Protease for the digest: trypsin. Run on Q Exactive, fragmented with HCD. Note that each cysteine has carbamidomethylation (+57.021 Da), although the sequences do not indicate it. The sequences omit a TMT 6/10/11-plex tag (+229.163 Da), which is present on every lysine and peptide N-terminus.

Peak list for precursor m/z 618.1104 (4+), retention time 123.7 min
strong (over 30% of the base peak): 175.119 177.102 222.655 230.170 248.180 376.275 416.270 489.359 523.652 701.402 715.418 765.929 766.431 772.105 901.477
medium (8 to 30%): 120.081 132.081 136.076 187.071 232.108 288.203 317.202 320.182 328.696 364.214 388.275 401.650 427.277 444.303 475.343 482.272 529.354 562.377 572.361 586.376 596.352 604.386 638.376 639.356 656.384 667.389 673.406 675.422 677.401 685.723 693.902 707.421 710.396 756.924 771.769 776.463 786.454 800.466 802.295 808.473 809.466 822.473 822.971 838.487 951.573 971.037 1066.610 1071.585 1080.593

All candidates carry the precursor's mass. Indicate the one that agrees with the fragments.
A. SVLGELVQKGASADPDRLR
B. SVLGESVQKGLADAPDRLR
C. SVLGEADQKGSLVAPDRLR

Candidate C.

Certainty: 0.99
What each peak is: 175.119 is y_1, 187.071 is internal GE, 222.655 is y_3^2, 230.170 is whole tag, 288.203 is y_2, 317.202 is b_1, 320.182 is y_5-NH3^2, 328.696 is y_5^2, 364.214 is y_6^2, 388.275 is a_2, 416.270 is b_2, 427.277 is y_3-NH3, 444.303 is y_3, 482.272 is internal PDRL, 523.652 is y_12^3, 529.354 is b_3, 586.376 is b_4, 638.376 is y_5-H2O, 639.356 is y_5-NH3, 656.384 is y_5, 693.902 is b_9^2, 710.396 is y_6-NH3, 715.418 is b_5, 756.924 is b_11-H2O^2, 765.929 is b_11^2, 766.431 is b_11^2 13C, 776.463 is y_12-NH3^2, 786.454 is b_6, 808.473 is y_7-H2O, 809.466 is y_7-NH3, 822.473 is b_12^2, 822.971 is b_12^2 13C, 901.477 is b_7, 971.037 is y_16^2
Probable second peptide in the scan: TLQEVTEM[Oxidation]DSVK/3 at m/z 618.67, with 376.275 is y_1, 475.343 is y_2, 562.377 is y_3, 572.361 is b_3, 677.401 is y_4, 701.402 is b_4, 800.466 is b_5